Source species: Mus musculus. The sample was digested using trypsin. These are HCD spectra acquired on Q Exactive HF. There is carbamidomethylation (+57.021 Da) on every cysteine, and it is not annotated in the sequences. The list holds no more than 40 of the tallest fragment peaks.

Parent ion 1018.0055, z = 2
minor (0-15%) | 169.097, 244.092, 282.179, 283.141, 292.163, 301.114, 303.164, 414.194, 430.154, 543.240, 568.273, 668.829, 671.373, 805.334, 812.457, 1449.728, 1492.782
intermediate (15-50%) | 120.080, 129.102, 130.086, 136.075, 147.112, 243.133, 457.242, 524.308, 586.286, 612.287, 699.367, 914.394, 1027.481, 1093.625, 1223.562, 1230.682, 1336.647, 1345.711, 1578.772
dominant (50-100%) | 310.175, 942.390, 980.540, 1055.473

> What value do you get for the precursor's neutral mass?
2033.996 Da, where the mass equals 2 times (m/z − 1.00728).

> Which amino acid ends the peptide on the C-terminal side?
K (lysine).

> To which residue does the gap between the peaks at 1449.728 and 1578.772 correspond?
Gap of 129.044 observed, consistent with residue mass 129.043 for glutamate (E).

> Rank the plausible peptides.
IGDQEFDHLPALLEFYK 0.99

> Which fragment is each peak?
120.080: Imm-F, 129.102: y_1-18, 130.086: y_1-17, 136.075: Imm-Y, 147.112: y_1, 169.097: internal-PA, 243.133: internal-LE, 244.092: internal-DQ, 282.179: internal-LPA, 292.163: y_2-18, 301.114: internal-GDQ, 310.175: y_2, 414.194: b_4, 430.154: internal-GDQE, 457.242: y_3, 524.308: internal-PALLE, 543.240: b_5, 568.273: y_4-18, 586.286: y_4, 612.287: b_11^2+, 668.829: b_12^2+, 671.373: internal-PALLEF, 699.367: y_5, 805.334: b_7, 812.457: y_6, 914.394: a_8, 942.390: b_8, 980.540: y_8, 1027.481: a_9, 1055.473: b_9, 1093.625: y_9, 1223.562: b_11, 1230.682: y_10, 1336.647: b_12, 1345.711: y_11, 1449.728: b_13, 1492.782: y_12, 1578.772: b_14

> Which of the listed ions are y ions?
y1, y2, y3, y4, y5, y6, y8, y9, y10, y11 and y12.

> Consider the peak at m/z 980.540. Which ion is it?
m/z 980.540 is y_8: the last 8 residues (PALLEFYK), charge 1+.

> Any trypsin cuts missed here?
Zero missed sites.

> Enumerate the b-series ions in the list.
b4, b5, b7, b8, b9, b11, b12, b13 and b14.